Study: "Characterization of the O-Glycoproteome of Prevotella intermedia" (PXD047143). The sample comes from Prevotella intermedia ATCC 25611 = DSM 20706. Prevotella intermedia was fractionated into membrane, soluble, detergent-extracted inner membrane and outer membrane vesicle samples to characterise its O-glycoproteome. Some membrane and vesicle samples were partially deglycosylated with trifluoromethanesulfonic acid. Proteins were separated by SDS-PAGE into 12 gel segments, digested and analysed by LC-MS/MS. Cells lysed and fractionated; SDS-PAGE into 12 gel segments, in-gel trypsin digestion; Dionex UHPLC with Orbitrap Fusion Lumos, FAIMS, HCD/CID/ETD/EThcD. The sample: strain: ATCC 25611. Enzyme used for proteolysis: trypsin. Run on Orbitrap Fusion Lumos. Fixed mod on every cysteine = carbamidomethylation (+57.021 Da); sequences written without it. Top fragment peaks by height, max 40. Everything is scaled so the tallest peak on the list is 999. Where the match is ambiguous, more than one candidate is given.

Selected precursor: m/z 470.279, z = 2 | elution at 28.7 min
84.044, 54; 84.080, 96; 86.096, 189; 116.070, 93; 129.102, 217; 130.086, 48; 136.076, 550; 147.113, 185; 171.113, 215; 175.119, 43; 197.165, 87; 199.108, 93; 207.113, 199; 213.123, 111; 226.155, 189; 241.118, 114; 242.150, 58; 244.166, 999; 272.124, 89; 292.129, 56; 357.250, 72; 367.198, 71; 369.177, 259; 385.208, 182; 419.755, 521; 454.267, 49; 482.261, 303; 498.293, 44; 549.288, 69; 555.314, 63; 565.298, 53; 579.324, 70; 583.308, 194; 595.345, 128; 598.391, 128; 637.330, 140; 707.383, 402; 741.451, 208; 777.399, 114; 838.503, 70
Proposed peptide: TPVK[Acetyl]DIPK
ID confidence: 0.70
Alternative assignments: something unlisted (prob. 0.30)
Fragment annotation:
- y2, 244.166
- y7++, 419.755
- internal-PVK[Acetyl]D, 482.261
- y1-H2O, 129.102
- a2, 171.113
- y6, 741.451
- b5, 583.308
- y2-H2O, 226.155
- imm(L/I), 86.096
- y1, 147.113
- internal-VK[Acetyl]D, 385.208
- internal-PVK[Acetyl]DI, 595.345
- imm(K-NH3), 84.080
- b2, 199.108
- y3, 357.250
- y7, 838.503
- a5, 555.314
- b5-H2O, 565.298
- y4-H2O, 454.267
- y1-NH3, 130.086
- internal-VK[Acetyl]DI, 498.293